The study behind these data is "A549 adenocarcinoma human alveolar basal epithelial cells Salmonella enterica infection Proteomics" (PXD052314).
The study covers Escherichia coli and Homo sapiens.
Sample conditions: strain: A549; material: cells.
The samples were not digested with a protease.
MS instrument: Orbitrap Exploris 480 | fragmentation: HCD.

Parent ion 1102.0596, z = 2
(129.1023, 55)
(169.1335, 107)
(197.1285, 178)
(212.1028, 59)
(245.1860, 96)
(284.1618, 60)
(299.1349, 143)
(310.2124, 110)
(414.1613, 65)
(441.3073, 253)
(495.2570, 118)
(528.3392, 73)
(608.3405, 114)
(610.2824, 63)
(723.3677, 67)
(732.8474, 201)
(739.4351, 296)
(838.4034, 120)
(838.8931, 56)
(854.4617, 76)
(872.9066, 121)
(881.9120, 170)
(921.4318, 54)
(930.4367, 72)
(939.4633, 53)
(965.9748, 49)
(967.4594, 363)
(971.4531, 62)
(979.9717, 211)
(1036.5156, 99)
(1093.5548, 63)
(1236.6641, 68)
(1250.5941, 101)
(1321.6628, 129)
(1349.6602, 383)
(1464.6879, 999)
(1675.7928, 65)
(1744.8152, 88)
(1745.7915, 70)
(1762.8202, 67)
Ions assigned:
y2 +LL 245.19
y4 +PV 441.31
y5 +S 528.34
y7 +PN 739.44
y8 +D 854.46
y11 +PWV 1236.66
b9 967.46
b11 +PW 1250.59
b12 +V 1349.66
b13 +D 1464.69
b13(2+) 732.85
b15 +PN 1675.79
b16 +S 1762.82
b16(2+) 881.91
b17(2+) +P 930.44
b18(2+) +V 979.97
b19(2+) +L 1036.52
b16-H2O 1744.82
b16-NH3 1745.79
b16-H2O(2+) 872.91
b17-H2O(2+) 921.43
b18-NH3(2+) 971.45
a9 939.46
a12 1321.66
parent-NH3(2+) 1093.55
int. PV-CO 169.13
int. PV 197.13
int. PN 212.10
int. SPV 284.16
int. PNS 299.13
int. PVL 310.21
int. DPNS 414.16
int. PNSPV 495.26
int. PNSPVL 608.34
Shortlist:
* SALGSHREEPWVDPNSPVLL (prob. 0.99)
Elemental formula: C98H151N27O31 | Explained intensity: 93% | Backbone bonds with an ion: 9 of 19 | Observed mass: 2202.105 Da | Order not shown by the fragments: S1-E9, P10-W11, P14-N15